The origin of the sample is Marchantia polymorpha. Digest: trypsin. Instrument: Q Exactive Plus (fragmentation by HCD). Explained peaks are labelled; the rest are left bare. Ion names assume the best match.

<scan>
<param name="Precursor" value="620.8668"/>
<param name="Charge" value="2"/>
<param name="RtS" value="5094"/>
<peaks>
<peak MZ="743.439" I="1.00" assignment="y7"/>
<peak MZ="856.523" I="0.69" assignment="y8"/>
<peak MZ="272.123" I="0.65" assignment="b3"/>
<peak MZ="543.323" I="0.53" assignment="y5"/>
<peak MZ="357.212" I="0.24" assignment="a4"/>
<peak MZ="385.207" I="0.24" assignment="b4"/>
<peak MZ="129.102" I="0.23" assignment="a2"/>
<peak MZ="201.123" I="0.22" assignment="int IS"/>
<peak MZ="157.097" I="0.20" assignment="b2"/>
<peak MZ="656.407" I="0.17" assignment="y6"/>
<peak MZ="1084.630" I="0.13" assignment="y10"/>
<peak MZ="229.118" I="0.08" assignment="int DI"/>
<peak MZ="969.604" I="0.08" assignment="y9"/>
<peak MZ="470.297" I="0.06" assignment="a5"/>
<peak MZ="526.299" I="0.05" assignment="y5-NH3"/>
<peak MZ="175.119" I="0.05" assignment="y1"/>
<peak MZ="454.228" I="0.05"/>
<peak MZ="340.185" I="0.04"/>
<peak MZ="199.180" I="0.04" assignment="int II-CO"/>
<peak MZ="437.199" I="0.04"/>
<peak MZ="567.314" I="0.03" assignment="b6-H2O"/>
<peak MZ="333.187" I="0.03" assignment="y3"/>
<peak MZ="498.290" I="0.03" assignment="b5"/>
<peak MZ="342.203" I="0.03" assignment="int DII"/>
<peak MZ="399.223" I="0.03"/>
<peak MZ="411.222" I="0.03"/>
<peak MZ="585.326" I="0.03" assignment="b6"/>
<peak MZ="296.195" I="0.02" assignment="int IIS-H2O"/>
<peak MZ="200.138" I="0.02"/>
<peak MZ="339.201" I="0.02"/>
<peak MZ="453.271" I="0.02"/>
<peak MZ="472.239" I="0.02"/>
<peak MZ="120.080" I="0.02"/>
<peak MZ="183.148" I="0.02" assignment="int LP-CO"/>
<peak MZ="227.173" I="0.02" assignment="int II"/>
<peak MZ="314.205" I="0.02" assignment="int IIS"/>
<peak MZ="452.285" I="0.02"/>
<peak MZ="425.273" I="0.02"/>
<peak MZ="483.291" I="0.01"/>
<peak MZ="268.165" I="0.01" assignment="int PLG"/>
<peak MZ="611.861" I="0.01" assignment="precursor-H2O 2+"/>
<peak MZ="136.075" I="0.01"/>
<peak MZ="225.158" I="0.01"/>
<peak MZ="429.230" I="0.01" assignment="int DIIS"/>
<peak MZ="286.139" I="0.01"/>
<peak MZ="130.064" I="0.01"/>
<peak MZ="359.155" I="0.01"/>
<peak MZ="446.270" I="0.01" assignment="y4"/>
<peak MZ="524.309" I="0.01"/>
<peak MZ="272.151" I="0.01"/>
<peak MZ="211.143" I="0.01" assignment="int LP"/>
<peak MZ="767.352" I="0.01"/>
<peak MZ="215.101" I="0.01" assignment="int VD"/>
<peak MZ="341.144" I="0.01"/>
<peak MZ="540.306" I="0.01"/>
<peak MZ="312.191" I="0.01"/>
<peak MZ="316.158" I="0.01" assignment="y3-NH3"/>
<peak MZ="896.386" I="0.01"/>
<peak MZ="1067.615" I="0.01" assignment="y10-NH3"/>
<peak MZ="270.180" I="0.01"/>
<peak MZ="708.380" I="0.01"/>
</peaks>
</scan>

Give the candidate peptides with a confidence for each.
GVDIISLPLGTR
Probability correct: 0.99
Next best: n/a

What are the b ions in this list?
b2, b3, b4, b5 and b6.

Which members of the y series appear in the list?
y1, y3, y4, y5, y6, y7, y8, y9 and y10.